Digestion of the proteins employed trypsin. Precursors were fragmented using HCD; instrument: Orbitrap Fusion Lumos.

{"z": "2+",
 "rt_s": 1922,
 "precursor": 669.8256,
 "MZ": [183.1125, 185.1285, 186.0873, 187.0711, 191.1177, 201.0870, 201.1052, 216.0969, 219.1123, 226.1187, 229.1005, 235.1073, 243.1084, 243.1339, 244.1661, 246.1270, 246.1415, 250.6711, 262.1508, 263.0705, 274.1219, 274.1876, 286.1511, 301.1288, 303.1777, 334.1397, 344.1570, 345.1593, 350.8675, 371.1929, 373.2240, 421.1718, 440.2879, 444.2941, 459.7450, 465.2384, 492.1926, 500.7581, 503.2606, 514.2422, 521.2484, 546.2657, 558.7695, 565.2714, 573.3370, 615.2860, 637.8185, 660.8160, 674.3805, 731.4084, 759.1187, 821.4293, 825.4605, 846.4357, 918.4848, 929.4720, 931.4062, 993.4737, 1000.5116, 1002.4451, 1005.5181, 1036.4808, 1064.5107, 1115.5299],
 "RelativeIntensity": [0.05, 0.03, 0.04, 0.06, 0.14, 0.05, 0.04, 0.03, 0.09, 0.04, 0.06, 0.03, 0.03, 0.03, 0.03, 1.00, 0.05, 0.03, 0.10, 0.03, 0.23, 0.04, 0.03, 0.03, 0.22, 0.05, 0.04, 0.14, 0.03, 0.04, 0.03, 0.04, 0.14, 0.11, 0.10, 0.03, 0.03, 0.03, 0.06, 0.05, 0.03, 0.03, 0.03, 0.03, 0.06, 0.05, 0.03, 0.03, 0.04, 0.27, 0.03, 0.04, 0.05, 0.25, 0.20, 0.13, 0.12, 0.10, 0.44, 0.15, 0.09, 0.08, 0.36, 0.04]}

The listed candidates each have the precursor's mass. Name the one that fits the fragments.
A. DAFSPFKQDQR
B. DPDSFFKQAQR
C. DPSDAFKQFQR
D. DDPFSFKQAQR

Candidate A, DAFSPFKQDQR. Count of matched b and y ions: 11 for A, 2 for B, 2 for C and 2 for D.

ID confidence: 99%
Identified fragments: y2 (303.1777), y7 (918.4848), y7++ (459.7450), y8 (1005.5181), b9 (1036.4808), y8++ (503.2606), b2 (187.0711), b3 (334.1397), b4 (421.1718), y6 (821.4293), precursor-H2O++ (660.8160), y4 (546.2657), y2-NH3 (286.1511)